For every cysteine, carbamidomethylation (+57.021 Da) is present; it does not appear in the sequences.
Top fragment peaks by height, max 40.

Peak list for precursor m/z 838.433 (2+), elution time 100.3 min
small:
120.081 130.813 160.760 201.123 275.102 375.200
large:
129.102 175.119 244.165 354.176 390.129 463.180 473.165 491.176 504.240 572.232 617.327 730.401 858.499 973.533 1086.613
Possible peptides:
1) (-17.03)-QYDTVIDKLIEAER	near certain, 99%
Measured neutral mass: 1674.851 Da
Order not shown by the fragments: Q1-Y2, A12-E13
Annotated peaks:
- y1, 175.119
- y3, 375.200
- y4, 504.240
- y5, 617.327
- y6, 730.401
- y7, 858.499
- y8, 973.533
- y9, 1086.613
- b2, 275.102
- b3, 390.129
- b4, 491.176
- b4-H2O, 473.165
- b5-H2O, 572.232
- a4, 463.180
- internal-TV, 201.123

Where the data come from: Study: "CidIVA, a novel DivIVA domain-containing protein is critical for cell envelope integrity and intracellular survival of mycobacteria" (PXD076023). The sample: organism: Mycobacterium smegmatis; material: cell lysate immunoprecipitate; treatment: anti-FLAG pull-down; time: 12 h growth. The enzyme used for digestion was trypsin. Fragment spectra were generated by HCD and measured on orbitrap.